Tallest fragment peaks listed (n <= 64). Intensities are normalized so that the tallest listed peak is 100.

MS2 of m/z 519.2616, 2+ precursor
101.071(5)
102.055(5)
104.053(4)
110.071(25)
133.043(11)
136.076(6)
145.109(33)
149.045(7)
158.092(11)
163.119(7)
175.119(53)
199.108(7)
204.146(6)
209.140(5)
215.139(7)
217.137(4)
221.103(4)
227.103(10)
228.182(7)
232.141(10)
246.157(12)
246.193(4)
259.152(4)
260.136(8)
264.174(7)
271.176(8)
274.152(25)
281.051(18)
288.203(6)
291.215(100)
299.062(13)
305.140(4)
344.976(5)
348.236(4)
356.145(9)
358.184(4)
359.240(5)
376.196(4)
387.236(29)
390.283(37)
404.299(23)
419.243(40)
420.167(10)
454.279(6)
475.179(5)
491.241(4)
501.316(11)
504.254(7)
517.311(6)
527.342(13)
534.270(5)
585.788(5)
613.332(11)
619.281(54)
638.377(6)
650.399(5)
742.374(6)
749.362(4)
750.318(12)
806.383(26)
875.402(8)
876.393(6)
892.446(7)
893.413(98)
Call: (itraq4)-SGSQDMLR (almost certain)
Modified residues: an iTRAQ 4-plex tag on the N-terminus | Formula: C38[13C]3H72N13[15N]O15S | Theoretical neutral mass: 1036.5093 Da | Precursor error: -0.7 ppm | Bonds covered: 7 of 7 | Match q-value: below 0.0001 | Organism: Mus musculus | Neutral mass: 1036.509 Da | Order not fixed by the main ion series: none
Marked peaks:
b5+ 619.28
y1+ 175.12
y3+ 419.24
tag ion 145.11
y7+ 806.38
b6+ 750.32
y1-NH3+ 158.09
b1+ 232.14
y2-NH3+ 271.18
b4+ 504.25
a1+ 204.15
y2+ 288.20
y4+ 534.27
immonium Q 101.07
y6+ 749.36
immonium M 104.05
b3-H2O+ 358.18
b3+ 376.20

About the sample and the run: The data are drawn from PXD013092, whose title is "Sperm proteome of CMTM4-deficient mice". The origin of the sample is Mus musculus. Experimental condition: material: sperm; itraq mix: Cmtm4 knockout and wild type. Digestion protease: trypsin. Measured on Q Exactive.